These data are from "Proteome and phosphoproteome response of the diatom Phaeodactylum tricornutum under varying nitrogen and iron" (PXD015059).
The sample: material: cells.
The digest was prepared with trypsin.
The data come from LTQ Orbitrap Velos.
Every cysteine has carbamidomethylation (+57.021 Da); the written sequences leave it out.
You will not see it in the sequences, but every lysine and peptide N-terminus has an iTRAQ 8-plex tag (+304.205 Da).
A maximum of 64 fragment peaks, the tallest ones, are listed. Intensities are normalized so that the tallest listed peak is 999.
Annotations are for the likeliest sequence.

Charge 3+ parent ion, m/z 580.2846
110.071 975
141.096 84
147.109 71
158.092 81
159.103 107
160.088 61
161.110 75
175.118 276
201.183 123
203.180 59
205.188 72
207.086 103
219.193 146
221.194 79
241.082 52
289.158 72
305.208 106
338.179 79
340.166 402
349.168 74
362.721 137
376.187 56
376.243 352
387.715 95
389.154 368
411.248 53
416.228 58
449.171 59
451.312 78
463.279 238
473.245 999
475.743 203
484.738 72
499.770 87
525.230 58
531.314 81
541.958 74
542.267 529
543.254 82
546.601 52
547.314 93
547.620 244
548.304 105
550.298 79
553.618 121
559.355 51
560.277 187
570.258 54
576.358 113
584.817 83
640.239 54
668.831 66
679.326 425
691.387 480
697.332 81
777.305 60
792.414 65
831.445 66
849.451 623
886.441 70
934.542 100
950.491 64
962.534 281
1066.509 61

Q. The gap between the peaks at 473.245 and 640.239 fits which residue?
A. Delta = 166.994; match: serine (S) with phosphorylation (residue mass 166.998).

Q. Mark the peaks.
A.
imm. H 110.071
y_1-NH3 158.092
y_1 175.118
y_3 289.158
tag ion 305.208
y_7-H3PO4²⁺ 340.166
y_4 376.187
b_1 376.243
y_7²⁺ 389.154
b_2 463.279
y_5 473.245
y_10-H3PO4²⁺ 475.743
y_6-H3PO4 542.267
precursor-H3PO4³⁺ 547.620
b_8²⁺ 550.298
b_3 576.358
b_9-H3PO4²⁺ 584.817
y_6 640.239
y_7-H3PO4 679.326
b_4 691.387
y_7 777.305
y_8-H3PO4 792.414
b_6-H2O 831.445
b_6 849.451
a_7 934.542
y_10-H3PO4 950.491
b_7 962.534

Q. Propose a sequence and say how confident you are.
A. ASIDTGLHS[Phospho]PSGGR - firm